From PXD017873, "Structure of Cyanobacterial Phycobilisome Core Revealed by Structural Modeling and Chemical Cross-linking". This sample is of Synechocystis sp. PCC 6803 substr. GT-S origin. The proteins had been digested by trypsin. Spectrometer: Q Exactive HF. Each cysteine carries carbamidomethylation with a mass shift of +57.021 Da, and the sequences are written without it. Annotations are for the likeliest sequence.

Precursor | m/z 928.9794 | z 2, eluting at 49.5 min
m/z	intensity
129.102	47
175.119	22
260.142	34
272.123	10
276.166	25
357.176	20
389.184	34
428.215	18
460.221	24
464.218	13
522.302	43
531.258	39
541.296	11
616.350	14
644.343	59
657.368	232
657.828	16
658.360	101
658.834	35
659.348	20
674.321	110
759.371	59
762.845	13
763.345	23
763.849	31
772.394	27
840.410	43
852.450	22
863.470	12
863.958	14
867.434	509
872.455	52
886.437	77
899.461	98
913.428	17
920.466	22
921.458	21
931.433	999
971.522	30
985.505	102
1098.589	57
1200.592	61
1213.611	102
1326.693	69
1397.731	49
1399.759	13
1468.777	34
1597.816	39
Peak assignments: 175.119 y1; 260.142 b2; 272.123 EAA internal; 276.166 y2; 389.184 b3; 428.215 b8-NH3++; 460.221 b4; 531.258 b5; 616.350 a6; 644.343 b6; 657.368 y6; 759.371 b7; 772.394 y7; 872.455 b8; 886.437 y8; 920.466 precursor-NH3++; 971.522 b9; 985.505 y9; 1098.589 y10; 1200.592 b11; 1213.611 y11; 1326.693 y12; 1397.731 y13; 1468.777 y14; 1597.816 y15
Peptide call: MKEAALDIVNDPNGITR (confidence 99%)
PTMs: none; Calculated monoisotopic mass: 1855.9462 Da; Precursor error: -1.0 ppm; Source protein: C-phycocyanin beta subunit (cpcB, Q54714); Location: 134-150; Organism: Synechocystis sp.; Measured neutral mass: 1855.944 Da; Order taken from the database: M1-K2, P12-I15